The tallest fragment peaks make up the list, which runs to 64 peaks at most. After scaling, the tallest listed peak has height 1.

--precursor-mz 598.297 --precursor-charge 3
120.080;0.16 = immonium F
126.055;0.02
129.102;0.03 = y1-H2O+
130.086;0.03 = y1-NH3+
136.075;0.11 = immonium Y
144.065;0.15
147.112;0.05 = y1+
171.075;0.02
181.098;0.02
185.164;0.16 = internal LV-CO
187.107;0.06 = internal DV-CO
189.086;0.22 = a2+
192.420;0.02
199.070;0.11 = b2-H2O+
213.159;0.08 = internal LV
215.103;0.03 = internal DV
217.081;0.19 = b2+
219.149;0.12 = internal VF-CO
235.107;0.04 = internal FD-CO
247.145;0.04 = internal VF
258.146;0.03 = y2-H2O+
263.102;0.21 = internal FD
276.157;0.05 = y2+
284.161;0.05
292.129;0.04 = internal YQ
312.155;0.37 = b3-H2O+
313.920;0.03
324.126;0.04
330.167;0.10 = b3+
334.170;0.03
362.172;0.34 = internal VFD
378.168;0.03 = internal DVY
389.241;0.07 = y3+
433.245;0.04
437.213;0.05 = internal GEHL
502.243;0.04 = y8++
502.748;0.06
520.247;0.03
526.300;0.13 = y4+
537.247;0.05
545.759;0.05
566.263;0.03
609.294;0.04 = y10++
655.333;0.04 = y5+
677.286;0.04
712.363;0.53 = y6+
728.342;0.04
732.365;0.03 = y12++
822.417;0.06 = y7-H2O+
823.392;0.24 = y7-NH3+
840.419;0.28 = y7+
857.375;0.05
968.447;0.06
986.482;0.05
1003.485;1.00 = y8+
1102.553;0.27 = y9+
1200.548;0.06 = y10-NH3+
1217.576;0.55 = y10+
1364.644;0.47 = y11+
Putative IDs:
* DTLVFDVYQGEHLEK | almost certain, 99%
Molecular formula: C81H121N19O27
Monoisotopic mass: 1791.8679 Da
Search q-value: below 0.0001

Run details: organism=Staphylococcus aureus. Protein digestion was performed with trypsin. Acquisition was done on Orbitrap Fusion Lumos.